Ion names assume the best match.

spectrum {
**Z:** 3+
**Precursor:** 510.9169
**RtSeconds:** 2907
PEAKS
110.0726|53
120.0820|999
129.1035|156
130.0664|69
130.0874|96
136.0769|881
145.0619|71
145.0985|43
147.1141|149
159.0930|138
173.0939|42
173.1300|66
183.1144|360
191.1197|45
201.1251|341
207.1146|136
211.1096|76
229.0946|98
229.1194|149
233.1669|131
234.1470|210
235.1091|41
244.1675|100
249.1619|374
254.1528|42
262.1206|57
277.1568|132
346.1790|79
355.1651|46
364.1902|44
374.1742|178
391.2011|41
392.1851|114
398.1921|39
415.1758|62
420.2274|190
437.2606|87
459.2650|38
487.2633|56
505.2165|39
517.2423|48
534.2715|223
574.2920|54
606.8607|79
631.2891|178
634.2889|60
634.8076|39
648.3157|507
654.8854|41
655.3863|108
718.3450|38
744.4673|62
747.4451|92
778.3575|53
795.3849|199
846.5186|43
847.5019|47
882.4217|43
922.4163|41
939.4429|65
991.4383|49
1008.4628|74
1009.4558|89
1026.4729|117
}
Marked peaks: y(1) +K 147.1141, y(2) +S 234.1470, y(3) +W 420.2274, y(4) +N 534.2715, y(5) +N 648.3157, y(6) +F 795.3849, y(6)++ 398.1921, y(7) +S 882.4217, y(8) +G 939.4429, y(9) +S 1026.4729, b(2) +EV 229.1194, b(3) +Y 392.1851, y(1)-H2O 129.1035, y(1)-NH3 130.0874, y(4)-NH3 517.2423, y(5)-NH3 631.2891, y(6)-NH3 778.3575, y(8)-NH3 922.4163, y(9)-H2O 1008.4628, b(2)-H2O 211.1096, b(3)-H2O 374.1742, b(4)-H2O 487.2633, b(5)-H2O 574.2920, b(7)-H2O 718.3450, a(2) 201.1251, a(3) 364.1902, SG internal 145.0619, SF-CO internal 207.1146, NN internal 229.0946, SF internal 235.1091, YL-CO internal 249.1619, FN internal 262.1206, YL internal 277.1568, NNW internal 415.1758, F immonium 120.0820, Y immonium 136.0769, W immonium 159.0930
Top candidate: EVYLSGSFNNWSK - secure, 99%
Modified residues: none | Molecular formula: C70H99N17O22 | Intensity explained: 76% | Taxon: Homo sapiens | Residues the ladder does not order: E1-V2

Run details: Organism(s): Homo sapiens. enzyme=trypsin. MS2 fragmentation method: HCD.